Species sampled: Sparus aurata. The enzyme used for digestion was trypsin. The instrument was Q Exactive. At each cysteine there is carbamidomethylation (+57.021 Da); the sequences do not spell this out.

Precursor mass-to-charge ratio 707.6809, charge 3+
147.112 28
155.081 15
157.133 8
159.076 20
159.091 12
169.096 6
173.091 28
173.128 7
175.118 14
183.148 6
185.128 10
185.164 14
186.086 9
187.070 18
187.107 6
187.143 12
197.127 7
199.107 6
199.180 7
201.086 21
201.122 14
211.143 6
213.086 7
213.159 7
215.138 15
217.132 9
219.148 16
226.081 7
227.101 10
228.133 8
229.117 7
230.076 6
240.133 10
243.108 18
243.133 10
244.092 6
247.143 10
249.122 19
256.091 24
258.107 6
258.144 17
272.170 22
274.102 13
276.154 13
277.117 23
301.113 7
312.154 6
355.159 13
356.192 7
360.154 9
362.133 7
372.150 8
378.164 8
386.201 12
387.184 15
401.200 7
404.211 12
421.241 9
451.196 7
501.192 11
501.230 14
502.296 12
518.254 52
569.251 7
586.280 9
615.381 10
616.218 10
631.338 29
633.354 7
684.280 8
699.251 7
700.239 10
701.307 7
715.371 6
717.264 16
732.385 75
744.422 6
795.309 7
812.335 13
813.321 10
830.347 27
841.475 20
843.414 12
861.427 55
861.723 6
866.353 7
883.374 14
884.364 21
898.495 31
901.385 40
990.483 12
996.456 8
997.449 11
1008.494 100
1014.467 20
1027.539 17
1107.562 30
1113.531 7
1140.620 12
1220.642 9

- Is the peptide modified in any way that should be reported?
  Nope.

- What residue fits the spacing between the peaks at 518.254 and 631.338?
  Taking the difference yields 113.084, in agreement with leucine or isoleucine (L/I), residue mass 113.084.

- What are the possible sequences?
  AEDNADTLALVFETLNQEK (confidence 99%)

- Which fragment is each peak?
  y1 147.11, internal LA-CO 157.13, internal AD-CO 159.08, a2 173.09, internal LA 185.13, internal LV-CO 185.16, internal NA 186.09, internal AD 187.07, internal TL-CO 187.14, internal TL-H2O 197.13, b2 201.09, internal LV 213.16, internal TL 215.14, internal VF-CO 219.15, internal LN 228.13, internal DN 230.08, internal NQ 243.11, internal VF 247.14, internal FE-CO 249.12, internal QE 258.11, y2-H2O 258.14, y2 276.15, internal FE 277.12, internal DNA 301.11, internal LNQ 356.19, internal FET-H2O 360.15, internal NQE 372.15, internal FET 378.16, y3-H2O 386.20, y3-NH3 387.18, internal ADTL 401.20, y3 404.21, b5 501.19, y4-NH3 501.23, y4 518.25, b6 616.22, y5 631.34, b7-H2O 699.25, b7-NH3 700.24, b7 717.26, y6 732.39, b8-H2O 812.34, b8-NH3 813.32, b8 830.35, y7-H2O 843.41, y7 861.43, b9-H2O 883.37, b9-NH3 884.36, b9 901.39, y8-H2O 990.48, b10-H2O 996.46, b10-NH3 997.45, y8 1008.49, b10 1014.47, y9 1107.56, b11 1113.53, y10 1220.64

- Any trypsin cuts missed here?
  No missed cleavages.